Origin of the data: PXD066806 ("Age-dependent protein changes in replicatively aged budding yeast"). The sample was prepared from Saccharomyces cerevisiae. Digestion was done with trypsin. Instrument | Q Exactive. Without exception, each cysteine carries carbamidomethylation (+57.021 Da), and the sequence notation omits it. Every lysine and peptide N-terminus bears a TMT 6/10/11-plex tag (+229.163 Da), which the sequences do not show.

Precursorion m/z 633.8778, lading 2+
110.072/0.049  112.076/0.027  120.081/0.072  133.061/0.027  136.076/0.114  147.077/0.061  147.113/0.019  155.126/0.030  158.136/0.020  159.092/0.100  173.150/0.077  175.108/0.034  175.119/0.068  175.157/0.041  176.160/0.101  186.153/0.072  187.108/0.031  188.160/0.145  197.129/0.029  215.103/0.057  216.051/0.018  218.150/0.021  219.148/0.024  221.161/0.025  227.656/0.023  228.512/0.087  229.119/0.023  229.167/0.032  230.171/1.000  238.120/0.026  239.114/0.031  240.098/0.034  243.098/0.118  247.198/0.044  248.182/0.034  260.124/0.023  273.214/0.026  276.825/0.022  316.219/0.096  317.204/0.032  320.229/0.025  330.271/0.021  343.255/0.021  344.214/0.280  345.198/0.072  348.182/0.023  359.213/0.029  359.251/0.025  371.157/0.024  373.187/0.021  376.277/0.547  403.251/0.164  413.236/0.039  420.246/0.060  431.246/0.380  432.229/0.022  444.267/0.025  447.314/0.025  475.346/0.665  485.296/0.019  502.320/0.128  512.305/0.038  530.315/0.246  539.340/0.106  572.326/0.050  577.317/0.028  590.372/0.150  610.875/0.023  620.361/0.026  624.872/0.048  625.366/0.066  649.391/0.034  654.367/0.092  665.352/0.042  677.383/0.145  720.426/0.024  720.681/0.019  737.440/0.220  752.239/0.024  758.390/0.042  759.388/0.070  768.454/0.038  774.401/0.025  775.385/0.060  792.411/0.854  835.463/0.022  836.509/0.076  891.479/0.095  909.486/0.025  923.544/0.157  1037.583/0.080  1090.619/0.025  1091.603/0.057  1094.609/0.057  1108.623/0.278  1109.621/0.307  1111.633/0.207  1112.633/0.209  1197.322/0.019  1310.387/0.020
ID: NSVFDVK
Chance of being right: 99%
Mods: only the fixed ones
Explained intensity: 59%
Cleavages seen: 6 of 6
Protein's organism: Saccharomyces cerevisiae
Precursor neutral mass: 1265.741 Da
Stretches of unproven order: none
Peaks accounted for: 376.28 = y1; 475.35 = y2; 590.37 = y3; 737.44 = y4; 836.51 = y5; 923.54 = y6; 344.21 = b1; 431.25 = b2; 530.32 = b3; 677.38 = b4; 792.41 = b5; 891.48 = b6; 359.25 = y1-NH3; 413.24 = b2-H2O; 512.31 = b3-H2O; 774.40 = b5-H2O; 775.39 = b5-NH3; 316.22 = a1; 403.25 = a2; 502.32 = a3; 649.39 = a4; 624.87 = precursor-H2O(2+); 625.37 = precursor-NH3(2+); 187.11 = internal SV; 215.10 = internal DV; 120.08 = immonium F; 230.17 = cleaved tag